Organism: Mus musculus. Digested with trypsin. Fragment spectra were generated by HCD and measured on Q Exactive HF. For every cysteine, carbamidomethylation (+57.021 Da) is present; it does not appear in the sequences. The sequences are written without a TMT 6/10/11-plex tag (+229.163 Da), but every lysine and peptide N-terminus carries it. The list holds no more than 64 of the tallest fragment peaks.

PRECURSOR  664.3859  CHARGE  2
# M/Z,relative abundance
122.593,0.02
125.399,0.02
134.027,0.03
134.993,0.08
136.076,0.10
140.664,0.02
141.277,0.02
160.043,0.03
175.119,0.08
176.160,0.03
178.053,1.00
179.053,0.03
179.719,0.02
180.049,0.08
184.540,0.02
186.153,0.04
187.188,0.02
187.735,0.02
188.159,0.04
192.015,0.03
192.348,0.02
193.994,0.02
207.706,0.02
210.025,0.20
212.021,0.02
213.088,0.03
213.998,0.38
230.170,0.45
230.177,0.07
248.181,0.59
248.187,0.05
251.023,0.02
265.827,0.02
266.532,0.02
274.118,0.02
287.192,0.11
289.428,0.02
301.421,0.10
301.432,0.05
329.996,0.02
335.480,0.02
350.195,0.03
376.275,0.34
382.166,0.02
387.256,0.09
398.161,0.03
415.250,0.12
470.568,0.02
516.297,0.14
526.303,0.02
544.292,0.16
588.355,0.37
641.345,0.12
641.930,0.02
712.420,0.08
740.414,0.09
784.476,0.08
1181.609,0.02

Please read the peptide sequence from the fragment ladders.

The precursor at m/z 664.3859 with charge 2+ has a neutral mass of 1326.757 Da.

For the y series, read from the C-terminus and start from water plus a proton (19.018):
y1 376.275: +357.257 = K(+229.16)
y3 588.355: +212.080 = a gap that fits D + P (order open)
y5 784.476: +196.121 = a gap that fits P + V (order open)
MH+ exceeds the last y ion by 543.29, corresponding to a gap that fits Q + W, after taking off the terminal +229.16 (order open)

The b ions, taken from the N-terminus, build up from a proton (1.007):
b1 287.192: +286.185 = G with the terminal +229.16
b2 415.250: +128.058 = Q
b3 544.292: +129.042 = E
b4 641.345: +97.053 = P
b5 740.414: +99.069 = V
MH+ less water exceeds the last b ion by 569.34, corresponding to residues left unassigned

Sequence with mass gaps: GQEPV{212.080}K.

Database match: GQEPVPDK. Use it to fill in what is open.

The gap of 212.080 is PD, calculated 212.080.
The whole peptide comes to 1326.755 Da, against 1326.757 measured.

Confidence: good
Fragment annotation:
230.170  cleaved tag
287.192  b1
376.275  y1
387.256  a2
415.250  b2
516.297  a3
544.292  b3
588.355  y3
641.345  b4
712.420  a5
740.414  b5
784.476  y5